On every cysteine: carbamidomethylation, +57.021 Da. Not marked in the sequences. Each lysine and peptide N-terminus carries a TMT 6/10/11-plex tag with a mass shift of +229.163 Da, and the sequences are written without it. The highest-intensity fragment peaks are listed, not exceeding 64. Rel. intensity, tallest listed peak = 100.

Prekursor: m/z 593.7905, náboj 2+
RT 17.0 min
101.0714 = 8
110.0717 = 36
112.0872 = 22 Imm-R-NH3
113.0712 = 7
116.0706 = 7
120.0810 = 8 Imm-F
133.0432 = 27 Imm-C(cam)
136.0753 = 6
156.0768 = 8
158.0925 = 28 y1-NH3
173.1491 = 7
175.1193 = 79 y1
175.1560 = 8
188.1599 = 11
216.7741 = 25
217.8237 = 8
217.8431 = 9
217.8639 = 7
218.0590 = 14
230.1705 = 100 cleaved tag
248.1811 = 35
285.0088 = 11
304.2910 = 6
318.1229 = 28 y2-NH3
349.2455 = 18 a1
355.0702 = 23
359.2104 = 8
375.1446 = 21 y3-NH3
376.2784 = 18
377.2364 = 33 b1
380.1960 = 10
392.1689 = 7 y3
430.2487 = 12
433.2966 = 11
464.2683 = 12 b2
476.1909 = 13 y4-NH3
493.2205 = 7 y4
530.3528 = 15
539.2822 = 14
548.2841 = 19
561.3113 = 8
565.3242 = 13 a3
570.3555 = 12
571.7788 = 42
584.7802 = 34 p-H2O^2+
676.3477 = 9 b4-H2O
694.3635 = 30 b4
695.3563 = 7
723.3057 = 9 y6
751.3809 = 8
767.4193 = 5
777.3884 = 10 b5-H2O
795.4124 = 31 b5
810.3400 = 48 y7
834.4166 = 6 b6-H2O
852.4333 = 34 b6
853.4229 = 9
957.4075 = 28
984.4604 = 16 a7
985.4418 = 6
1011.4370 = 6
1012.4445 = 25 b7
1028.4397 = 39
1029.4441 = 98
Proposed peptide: FSETTGCR
Conf.: 99%
Modifications: only the fixed ones; Calculated monoisotopic mass: 1185.5651 Da; Precursor mass error: +1.1 ppm; Intensity explained: 52%; Cleavages seen: 6 of 7; Order not fixed by the main ion series: E3-T4

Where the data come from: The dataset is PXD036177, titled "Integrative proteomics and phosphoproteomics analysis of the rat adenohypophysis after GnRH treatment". Sampled organism(s): Rattus norvegicus. Experimental condition: material: adenohypophysis; multiplexed conditions: negative control and GnRH (gonadorelin) treated. Enzymatic digestion was performed using trypsin. Acquisition: HCD on Q Exactive HF.